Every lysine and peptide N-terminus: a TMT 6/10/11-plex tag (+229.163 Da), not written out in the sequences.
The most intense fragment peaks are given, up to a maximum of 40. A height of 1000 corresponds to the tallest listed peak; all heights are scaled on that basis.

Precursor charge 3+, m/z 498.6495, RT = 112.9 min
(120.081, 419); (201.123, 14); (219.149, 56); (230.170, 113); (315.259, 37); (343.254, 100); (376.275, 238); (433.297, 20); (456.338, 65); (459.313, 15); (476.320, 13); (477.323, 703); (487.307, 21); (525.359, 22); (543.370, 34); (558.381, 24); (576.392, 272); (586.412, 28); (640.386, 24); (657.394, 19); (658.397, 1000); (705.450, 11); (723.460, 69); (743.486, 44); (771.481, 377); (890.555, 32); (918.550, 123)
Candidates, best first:
1) IISDIFVTK (prob. 99%)
Modifications: only the fixed ones; Molecular formula: C65[13C]8H122N12[15N]2O18; Precursor mass error: -0.3 ppm; Intensity explained: 96%; Cleavages seen: 8 of 8; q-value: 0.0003; Protein match: IST1 homolog (Ist1, Q9VRY6); Position in protein: 119-127; Organism: Drosophila melanogaster; Residues whose order the peaks leave open: none
Explained peaks:
m/z 120.081: F immonium
m/z 201.123: internal-IS
m/z 230.170: whole tag
m/z 315.259: a(1)
m/z 343.254: b(1)
m/z 376.275: y(1)
m/z 456.338: b(2)
m/z 459.313: y(2)-H2O
m/z 477.323: y(2)
m/z 525.359: b(3)-H2O
m/z 543.370: b(3)
m/z 558.381: y(3)-H2O
m/z 576.392: y(3)
m/z 640.386: b(4)-H2O
m/z 658.397: b(4)
m/z 705.450: y(4)-H2O
m/z 723.460: y(4)
m/z 743.486: a(5)
m/z 771.481: b(5)
m/z 890.555: a(6)
m/z 918.550: b(6)

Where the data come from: The sample is from Drosophila melanogaster. The sample: run type: fraction series; strain: w1118; material: thorax (skeletal muscle), male; mixed conditions: age 1 week and 8 weeks; fraction: 13. Proteins were proteolysed with trypsin. Tandem mass spectra were obtained on Orbitrap Fusion by means of HCD fragmentation.